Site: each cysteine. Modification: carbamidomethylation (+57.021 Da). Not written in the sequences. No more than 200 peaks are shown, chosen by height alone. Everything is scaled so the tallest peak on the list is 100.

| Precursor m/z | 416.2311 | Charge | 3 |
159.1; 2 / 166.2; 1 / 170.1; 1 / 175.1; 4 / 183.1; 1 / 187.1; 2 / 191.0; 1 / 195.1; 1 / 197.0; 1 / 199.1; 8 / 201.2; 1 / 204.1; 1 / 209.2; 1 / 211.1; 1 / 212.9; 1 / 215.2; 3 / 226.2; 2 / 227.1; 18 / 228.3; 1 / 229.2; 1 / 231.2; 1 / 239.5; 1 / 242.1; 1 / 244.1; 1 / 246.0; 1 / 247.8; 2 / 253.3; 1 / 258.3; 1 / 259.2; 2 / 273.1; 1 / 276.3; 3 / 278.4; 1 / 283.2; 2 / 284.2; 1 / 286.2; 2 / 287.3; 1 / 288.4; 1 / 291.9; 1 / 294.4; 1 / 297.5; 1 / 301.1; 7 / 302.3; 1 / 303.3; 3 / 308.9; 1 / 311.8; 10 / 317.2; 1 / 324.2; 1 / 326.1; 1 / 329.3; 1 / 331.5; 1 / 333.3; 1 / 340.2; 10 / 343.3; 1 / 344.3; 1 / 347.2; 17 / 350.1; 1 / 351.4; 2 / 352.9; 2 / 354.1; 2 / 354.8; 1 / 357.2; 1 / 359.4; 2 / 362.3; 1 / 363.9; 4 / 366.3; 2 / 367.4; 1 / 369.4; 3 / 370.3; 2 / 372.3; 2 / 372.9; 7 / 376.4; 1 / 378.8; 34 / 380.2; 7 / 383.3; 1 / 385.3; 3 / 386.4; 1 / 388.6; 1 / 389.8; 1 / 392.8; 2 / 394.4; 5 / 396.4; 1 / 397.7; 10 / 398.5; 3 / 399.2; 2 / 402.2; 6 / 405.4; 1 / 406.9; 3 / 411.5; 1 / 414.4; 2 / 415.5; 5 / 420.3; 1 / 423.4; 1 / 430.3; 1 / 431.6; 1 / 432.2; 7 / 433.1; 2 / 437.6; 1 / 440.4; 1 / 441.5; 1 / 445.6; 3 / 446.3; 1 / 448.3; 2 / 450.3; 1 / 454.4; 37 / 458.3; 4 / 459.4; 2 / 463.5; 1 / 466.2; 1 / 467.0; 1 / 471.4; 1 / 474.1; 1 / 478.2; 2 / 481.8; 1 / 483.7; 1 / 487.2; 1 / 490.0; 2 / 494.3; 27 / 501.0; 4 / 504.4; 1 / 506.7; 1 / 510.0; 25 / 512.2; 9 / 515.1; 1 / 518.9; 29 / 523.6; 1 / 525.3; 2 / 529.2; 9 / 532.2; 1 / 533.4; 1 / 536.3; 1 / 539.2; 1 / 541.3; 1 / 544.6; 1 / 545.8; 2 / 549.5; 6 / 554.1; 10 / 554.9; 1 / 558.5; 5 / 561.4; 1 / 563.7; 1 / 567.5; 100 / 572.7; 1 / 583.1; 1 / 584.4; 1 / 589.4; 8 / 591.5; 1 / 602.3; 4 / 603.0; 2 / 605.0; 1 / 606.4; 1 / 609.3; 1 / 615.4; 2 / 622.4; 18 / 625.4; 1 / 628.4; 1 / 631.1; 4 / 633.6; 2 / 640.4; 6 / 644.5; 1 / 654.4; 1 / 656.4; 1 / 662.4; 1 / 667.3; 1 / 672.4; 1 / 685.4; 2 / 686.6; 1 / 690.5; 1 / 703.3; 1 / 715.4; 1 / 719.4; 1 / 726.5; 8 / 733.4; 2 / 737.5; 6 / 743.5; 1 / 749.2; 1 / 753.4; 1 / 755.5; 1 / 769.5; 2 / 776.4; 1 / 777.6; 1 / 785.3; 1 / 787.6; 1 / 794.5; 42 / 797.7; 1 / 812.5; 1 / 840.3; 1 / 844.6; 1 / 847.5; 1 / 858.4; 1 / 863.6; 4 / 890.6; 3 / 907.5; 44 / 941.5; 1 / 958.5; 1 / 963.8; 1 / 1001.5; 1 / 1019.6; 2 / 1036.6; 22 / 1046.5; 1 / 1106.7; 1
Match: IPELGDKFATR, 99%
Modifications: none
Elemental formula: C56H91N15O17
Theoretical neutral mass: 1245.6717 Da
Error: -0.2 ppm
Intensity explained: 58%
Bonds covered: 9 of 10
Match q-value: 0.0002
Stretches of unproven order: A9-T10
Explained peaks: 175.1 y1; 227.1 b4(2+); 311.8 y5(2+); 340.2 b3; 347.2 y3; 369.4 y6(2+); 378.8 y10(3+); 397.7 y7(2+); 454.4 y8(2+); 494.3 y4; 510.0 y9-18(2+); 518.9 y9(2+); 567.5 y10(2+); 622.4 y5; 737.5 y6; 794.5 y7; 907.5 y8; 1036.6 y9

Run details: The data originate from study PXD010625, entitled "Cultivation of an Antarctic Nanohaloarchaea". Recorded for this sample: run type: fraction series; organism: Candidatus Nanohaloarchaeum antarcticus with Halorubrum lacusprofundi (enrichment co-culture); material: cells (whole cell protein extract); extract: SDS-PAGE gel slice, in-gel trypsin digest; fraction: gel slice 52-95 kDa. The proteins underwent trypsin digestion. Instrument for these spectra: Orbitrap Fusion Lumos. Fragments were measured at unit resolution, so match them within 0.5 m/z.